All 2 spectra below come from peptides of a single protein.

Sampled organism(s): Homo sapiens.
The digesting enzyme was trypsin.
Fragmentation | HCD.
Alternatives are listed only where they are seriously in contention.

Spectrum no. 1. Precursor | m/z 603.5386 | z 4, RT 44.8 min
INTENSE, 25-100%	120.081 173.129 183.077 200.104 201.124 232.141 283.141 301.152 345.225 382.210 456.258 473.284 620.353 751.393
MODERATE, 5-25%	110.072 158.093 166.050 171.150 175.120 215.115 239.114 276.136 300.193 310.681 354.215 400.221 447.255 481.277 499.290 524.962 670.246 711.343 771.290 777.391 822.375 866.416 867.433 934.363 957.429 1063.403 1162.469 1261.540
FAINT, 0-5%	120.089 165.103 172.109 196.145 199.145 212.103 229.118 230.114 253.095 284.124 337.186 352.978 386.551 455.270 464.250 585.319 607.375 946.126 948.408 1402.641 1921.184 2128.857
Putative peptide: AQTVVVEYTHDSNTDMFQIGR (near certain)
Fragment ions:
y1	175.12
y2	232.14
y3	345.23
y4	473.28
y5	620.35
y5^2	310.68
y6	751.39
y7	866.42
b2	200.10
b3	301.15
b4	400.22
b5	499.29
y1-17	158.09
y2-17	215.12
y4-17	456.26
b2-17	183.08
b3-18	283.14
b3-17	284.12
b4-18	382.21
b5-18	481.28
a2	172.11
VV-28 internal	171.15
TV-28 internal	173.13
VV internal	199.15
TV internal	201.12
QT-18 internal	212.10
VE internal	229.12
QT internal	230.11
TH internal	239.11
HD internal	253.10
FQ internal	276.14
TVV internal	300.19
Imm-H	110.07
Imm-F	120.08

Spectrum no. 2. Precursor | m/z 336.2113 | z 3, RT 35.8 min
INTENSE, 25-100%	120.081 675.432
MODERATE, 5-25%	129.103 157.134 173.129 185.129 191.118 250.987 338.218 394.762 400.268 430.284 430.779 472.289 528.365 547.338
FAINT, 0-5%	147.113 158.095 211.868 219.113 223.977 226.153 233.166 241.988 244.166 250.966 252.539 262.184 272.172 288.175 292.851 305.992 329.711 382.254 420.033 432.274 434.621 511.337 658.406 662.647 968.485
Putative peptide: FALFKRPK (near certain)
Fragment ions:
y1	147.11
y2	244.17
y3	400.27
y4	528.37
y5	675.43
y5^2	338.22
y6^2	394.76
y7^2	430.28
b2	219.11
y1-18	129.10
y3-18	382.25
y4-17	511.34
y5-17	658.41
y5-17^2	329.71
a2	191.12
AL-28 internal	157.13
AL internal	185.13
FKR internal	432.27
Imm-F	120.08

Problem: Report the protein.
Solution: E3 ubiquitin-protein ligase pellino homolog 1 (PELI1, Q96FA3).

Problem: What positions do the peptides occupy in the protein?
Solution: FALFKRPK (41-48), AQTVVVEYTHDSNTDMFQIGR (84-104).

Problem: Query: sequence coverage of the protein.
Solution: They account for 29 of the protein's 418 residues (7%).